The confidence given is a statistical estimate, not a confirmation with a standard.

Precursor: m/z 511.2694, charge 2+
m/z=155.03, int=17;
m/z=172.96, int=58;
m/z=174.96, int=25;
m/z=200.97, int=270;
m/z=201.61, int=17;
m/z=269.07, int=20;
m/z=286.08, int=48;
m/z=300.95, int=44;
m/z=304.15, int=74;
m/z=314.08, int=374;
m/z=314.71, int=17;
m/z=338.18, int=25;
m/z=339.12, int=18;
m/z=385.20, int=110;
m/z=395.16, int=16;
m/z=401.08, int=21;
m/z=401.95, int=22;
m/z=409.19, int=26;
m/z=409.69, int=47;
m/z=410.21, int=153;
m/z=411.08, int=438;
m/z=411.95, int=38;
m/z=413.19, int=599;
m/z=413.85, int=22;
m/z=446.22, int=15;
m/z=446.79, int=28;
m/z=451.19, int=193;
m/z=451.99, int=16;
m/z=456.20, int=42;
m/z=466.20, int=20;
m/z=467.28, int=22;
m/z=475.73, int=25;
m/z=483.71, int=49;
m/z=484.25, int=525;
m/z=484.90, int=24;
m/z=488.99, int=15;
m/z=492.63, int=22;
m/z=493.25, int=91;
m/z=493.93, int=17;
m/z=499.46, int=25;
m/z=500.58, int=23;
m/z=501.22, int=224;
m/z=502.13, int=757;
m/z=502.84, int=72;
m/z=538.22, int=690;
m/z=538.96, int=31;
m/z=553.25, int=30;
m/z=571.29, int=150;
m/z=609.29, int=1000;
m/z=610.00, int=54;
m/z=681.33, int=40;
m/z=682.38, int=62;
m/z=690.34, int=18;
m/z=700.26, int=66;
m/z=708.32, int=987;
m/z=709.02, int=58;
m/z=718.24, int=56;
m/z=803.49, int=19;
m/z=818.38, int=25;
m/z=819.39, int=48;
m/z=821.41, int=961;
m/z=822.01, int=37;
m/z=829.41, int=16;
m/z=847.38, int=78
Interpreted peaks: {"y1+": 174.96, "b2+": 200.97, "y2-H2O+": 304.15, "b3+": 314.08, "y6++": 411.08, "y3+": 451.19, "p-H2O++": 502.13, "b5-H2O+": 553.25, "b5+": 571.29, "b6-H2O+": 682.38, "b6+": 700.26, "y5+": 708.32, "a7+": 819.39, "y6+": 821.41, "b7-H2O+": 829.41, "b7+": 847.38}
Possible sequences:
1. TVLEKEM[Oxidation]R (95%)
Chemical formula: C42H76N12O15S
Monoisotopic mass: 1020.5274 Da
Mass error: -3.1 ppm
Cleavages seen: 5 of 7
Protein match: GTP-binding protein 4 (GTPBP4, Q9BZE4)
Organism: Homo sapiens
Stretches of unproven order: T1-V2, E4-K5

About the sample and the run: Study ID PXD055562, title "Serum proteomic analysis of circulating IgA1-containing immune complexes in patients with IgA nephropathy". Sample origin: Homo sapiens. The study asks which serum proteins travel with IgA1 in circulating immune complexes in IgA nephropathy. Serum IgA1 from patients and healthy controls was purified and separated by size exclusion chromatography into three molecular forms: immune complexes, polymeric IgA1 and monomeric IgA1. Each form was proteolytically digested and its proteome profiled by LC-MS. Protein digestion was performed with trypsin. The spectra were recorded on LTQ Orbitrap Velos. MS2 resolution: low (0.5 m/z tolerance).